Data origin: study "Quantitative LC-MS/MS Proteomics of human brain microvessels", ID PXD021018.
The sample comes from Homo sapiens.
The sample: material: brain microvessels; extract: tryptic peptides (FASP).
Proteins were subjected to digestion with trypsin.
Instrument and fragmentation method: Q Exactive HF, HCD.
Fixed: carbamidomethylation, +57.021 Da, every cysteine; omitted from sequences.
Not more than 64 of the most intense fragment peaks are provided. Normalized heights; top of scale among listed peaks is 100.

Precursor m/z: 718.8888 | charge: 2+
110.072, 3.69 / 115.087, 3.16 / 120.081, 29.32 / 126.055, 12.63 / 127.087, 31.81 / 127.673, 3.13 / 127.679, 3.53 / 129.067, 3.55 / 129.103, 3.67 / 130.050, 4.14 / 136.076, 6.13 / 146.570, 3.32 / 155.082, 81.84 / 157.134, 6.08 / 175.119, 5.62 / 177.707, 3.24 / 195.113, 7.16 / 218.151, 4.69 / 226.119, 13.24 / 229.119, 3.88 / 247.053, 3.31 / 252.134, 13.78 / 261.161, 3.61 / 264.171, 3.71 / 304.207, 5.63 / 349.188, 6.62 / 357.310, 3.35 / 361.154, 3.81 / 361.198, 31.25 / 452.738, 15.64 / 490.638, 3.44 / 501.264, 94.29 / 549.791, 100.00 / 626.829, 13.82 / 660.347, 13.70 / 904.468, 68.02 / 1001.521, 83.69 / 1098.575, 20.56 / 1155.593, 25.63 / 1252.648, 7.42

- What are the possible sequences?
  LAPGPPPFGLEWR
How sure: 0.99

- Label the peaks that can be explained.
  m/z 549.791: y9^2
m/z 501.264: y8^2
m/z 1001.521: y8
m/z 155.082: internal PG
m/z 904.468: y7
m/z 127.087: internal PG-28
m/z 361.198: y2
m/z 120.081: immonium F
m/z 1155.593: y10
m/z 1098.575: y9
m/z 452.738: y7^2
m/z 626.829: y11^2
m/z 252.134: internal PGP
m/z 660.347: y5
m/z 226.119: internal APG
m/z 1252.648: y11
m/z 195.113: internal PP
m/z 349.188: internal PGPP
m/z 157.134: a2
m/z 175.119: y1
m/z 264.171: b3-18

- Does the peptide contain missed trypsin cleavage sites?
  Count: 0.